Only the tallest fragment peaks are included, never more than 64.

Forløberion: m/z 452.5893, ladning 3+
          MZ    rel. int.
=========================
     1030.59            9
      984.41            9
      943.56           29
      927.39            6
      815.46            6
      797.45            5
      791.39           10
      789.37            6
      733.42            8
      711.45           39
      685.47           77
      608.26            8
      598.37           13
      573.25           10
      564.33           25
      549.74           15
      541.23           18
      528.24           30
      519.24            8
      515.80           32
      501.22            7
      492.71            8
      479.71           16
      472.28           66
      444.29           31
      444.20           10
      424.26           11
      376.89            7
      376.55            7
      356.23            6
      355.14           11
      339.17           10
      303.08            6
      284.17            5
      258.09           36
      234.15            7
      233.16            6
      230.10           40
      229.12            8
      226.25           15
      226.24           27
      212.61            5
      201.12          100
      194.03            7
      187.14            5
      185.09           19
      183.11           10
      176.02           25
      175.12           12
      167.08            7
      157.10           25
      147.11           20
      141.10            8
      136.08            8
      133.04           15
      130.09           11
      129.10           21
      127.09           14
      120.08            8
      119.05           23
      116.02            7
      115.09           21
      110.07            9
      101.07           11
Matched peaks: 147.11 y1; 234.15 y2; 733.42 y6; 943.56 y8; 472.28 y8 2+; 1030.59 y9; 515.80 y9 2+; 564.33 y10 2+; 376.55 y10 3+; 229.12 b2; 129.10 y1-H2O; 130.09 y1-NH3; 201.12 a2; 376.89 y10 3+ isotope
Sequence: DLPSPIERTISK (99%)
Theoretical neutral mass: 1354.7456 Da; Precursor error: +0.3 ppm; Matched intensity: 32%; Cleavages seen: 6 of 11; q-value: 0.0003

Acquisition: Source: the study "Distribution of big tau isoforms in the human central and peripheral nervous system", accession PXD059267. organism=Homo sapiens. Sample details: material: spinal cord. Proteolysis: trypsin. Fragment spectra were generated by HCD and measured on Orbitrap Exploris 480.